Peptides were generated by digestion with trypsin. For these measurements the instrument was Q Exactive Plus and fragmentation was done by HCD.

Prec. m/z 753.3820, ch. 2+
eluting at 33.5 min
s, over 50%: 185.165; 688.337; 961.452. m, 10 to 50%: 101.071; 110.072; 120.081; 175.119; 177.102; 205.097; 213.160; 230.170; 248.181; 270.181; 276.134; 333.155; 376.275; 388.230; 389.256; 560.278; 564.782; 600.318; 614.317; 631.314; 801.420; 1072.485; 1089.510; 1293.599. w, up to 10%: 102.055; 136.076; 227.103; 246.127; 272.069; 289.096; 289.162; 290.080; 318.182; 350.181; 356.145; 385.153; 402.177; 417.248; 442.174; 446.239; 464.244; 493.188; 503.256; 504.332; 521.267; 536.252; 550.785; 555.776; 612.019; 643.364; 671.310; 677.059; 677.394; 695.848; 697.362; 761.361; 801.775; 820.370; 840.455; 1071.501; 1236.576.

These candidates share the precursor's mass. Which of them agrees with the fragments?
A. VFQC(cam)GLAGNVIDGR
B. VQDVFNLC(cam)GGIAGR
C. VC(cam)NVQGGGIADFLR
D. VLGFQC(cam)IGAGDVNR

Result: D, VLGFQC(cam)IGAGDVNR. Tally of matched b and y ions: 2 for A, 1 for B, 2 for C and 15 for D.

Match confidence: 0.99
Peak labels: 175.119 y1 | 289.162 y2 | 388.230 y3 | 503.256 y4 | 560.278 y5 | 631.314 y6 | 688.337 y7 | 801.420 y8 | 961.452 y9 | 1089.510 y10 | 1236.576 y11 | 1293.599 y12 | 213.160 b2 | 270.181 b3 | 417.248 b4 | 671.310 y7-NH3 | 1071.501 y10-H2O | 1072.485 y10-NH3 | 536.252 y10-H2O^2 | 185.165 a2 | 389.256 a4 | 177.102 internal GF-CO | 205.097 internal GF | 276.134 internal FQ | 289.096 internal QC(cam) | 318.182 internal LGF | 333.155 internal GFQ | 402.177 internal QC(cam)I | 446.239 internal LGFQ | 493.188 internal GFQC(cam) | 101.071 imm Q | 120.081 imm F